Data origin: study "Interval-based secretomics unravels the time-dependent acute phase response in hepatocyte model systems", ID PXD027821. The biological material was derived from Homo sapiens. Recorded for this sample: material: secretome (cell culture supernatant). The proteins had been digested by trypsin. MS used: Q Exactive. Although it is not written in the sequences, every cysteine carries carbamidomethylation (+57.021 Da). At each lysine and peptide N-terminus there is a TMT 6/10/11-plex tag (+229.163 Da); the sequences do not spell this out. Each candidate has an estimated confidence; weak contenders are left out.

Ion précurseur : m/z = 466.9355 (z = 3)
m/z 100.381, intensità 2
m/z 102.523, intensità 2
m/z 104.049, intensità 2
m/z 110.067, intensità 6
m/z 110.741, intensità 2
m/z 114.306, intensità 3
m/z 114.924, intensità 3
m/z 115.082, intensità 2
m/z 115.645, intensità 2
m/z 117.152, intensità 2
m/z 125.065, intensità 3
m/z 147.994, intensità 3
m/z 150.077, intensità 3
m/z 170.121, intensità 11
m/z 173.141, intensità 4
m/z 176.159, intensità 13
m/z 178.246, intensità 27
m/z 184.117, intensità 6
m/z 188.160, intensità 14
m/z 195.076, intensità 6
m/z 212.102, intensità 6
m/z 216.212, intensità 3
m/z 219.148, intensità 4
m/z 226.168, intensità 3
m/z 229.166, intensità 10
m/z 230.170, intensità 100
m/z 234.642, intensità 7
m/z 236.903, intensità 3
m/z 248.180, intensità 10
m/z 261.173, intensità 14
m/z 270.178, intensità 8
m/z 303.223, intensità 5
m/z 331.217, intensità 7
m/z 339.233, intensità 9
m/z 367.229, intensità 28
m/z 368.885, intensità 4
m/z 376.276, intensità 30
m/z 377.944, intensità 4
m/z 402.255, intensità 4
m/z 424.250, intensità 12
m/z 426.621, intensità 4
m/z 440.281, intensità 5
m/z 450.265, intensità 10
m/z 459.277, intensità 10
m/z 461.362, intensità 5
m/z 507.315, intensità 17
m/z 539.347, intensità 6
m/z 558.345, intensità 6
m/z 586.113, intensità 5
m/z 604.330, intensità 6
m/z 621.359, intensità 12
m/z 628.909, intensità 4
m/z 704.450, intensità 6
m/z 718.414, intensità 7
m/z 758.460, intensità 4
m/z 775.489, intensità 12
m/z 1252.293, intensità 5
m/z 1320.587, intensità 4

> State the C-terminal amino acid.
Lysine, K.

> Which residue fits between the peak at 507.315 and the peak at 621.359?
Difference 114.044, in line with asparagine (N) (residue mass 114.043).

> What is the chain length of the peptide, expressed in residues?
Its length is 8 residues.

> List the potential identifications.
HTVNPNMK
Assignment confidence: 0.99

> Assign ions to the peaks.
b1++ at 184.117, intact tag at 230.170, b2++ at 234.642, a1 at 339.233, b1 at 367.229, y1 at 376.276, a2 at 440.281, b2-H2O at 450.265, y2 at 507.315, a3 at 539.347, y3-NH3 at 604.330, y3 at 621.359, y4 at 718.414